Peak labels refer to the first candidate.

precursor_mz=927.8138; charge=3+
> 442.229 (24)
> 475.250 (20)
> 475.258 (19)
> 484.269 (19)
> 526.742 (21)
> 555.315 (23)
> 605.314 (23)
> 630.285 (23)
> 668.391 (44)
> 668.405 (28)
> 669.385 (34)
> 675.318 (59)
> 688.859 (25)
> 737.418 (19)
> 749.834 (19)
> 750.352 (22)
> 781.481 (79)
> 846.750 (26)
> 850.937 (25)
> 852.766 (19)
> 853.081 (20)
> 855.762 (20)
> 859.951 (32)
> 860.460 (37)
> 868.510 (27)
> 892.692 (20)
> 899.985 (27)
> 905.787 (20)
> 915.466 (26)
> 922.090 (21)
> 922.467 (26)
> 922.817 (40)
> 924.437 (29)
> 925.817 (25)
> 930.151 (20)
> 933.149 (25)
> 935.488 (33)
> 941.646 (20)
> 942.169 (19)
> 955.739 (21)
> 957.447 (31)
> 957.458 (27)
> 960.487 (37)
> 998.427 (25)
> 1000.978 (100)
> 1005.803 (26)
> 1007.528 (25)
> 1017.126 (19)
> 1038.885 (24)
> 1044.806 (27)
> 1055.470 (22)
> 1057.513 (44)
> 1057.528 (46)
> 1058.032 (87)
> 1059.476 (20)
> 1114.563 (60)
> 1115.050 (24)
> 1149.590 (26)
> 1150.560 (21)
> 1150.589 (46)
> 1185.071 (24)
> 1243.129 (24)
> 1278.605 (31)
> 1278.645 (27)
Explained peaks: 475.250 y8^2+; 484.269 b5; 555.315 b6; 668.391 b7; 781.481 b8; 868.510 b9; 957.458 y17^2+; 1000.978 y18^2+; 1057.513 y19^2+; 1149.590 y21^2+; 1150.560 y10-17
Peptide matches: {"ILADAAILSGNYPEVSAFPSFGTERR": "60%"}
Observed mass: 2780.420 Da

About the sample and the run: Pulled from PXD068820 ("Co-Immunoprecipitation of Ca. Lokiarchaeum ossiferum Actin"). The sample was prepared from Candidatus Lokiarchaeum ossiferum. The study asks which proteins interact with the archaeal actin homologue (Lokiactin) in the Asgard archaeon Candidatus Lokiarchaeum ossiferum, as part of work on actin-dependent protrusion dynamics and crawling motility. Formaldehyde-crosslinked enrichment cultures were lysed, and Lokiactin complexes were immunoprecipitated with an anti-Lokiactin antibody, with IgG beads as the negative control, in replicate pull-downs. Recorded for this sample: material: formaldehyde-crosslinked cell lysate; treatment: IgG beads (control); extract: immunoprecipitation, on-bead digest. The protein sample was treated with trypsin for digestion. The mass spectrometer used for acquisition was timsTOF HT.